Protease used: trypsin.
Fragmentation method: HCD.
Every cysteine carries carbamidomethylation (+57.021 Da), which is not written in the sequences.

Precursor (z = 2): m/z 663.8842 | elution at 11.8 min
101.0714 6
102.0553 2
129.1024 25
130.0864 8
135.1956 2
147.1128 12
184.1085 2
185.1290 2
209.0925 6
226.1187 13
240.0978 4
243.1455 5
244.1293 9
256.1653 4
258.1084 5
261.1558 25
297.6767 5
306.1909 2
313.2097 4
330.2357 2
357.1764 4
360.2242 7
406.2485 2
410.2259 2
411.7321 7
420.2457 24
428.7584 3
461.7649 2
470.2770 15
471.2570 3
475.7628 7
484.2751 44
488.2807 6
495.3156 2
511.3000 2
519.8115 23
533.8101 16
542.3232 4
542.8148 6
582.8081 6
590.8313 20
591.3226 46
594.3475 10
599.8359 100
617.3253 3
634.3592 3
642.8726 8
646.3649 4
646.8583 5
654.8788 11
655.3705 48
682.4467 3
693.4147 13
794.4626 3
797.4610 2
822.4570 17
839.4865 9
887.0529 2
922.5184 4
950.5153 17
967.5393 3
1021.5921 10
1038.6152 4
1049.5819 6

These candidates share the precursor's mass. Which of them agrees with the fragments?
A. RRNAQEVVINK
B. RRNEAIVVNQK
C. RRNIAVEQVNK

Answer: C, RRNIAVEQVNK. Matched b and y ions per candidate: 5 for A, 6 for B and 13 for C.

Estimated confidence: high, 99%
What each peak is: imm Q (101.0714); imm E (102.0553); y1-H2O (129.1024); y1-NH3 (130.0864); y1 (147.1128); internal IA (185.1290); internal EQ-H2O (240.0978); y2-H2O (243.1455); y2-NH3 (244.1293); internal EQ (258.1084); y2 (261.1558); b5-NH3^2 (297.6767); b5^2 (306.1909); b2 (313.2097); internal VEQ (357.1764); y3 (360.2242); b3-NH3 (410.2259); b7-NH3^2 (411.7321); b7^2 (420.2457); y4-NH3 (471.2570); b8-NH3^2 (475.7628); b8^2 (484.2751); y4 (488.2807); b9^2 (533.8101); b10^2 (590.8313); b5-NH3 (594.3475); y5 (617.3253); p-H2O^2 (654.8788); p-NH3^2 (655.3705); b6-NH3 (693.4147); b7-NH3 (822.4570); b7 (839.4865); b8-NH3 (950.5153); b8 (967.5393); b9-NH3 (1049.5819)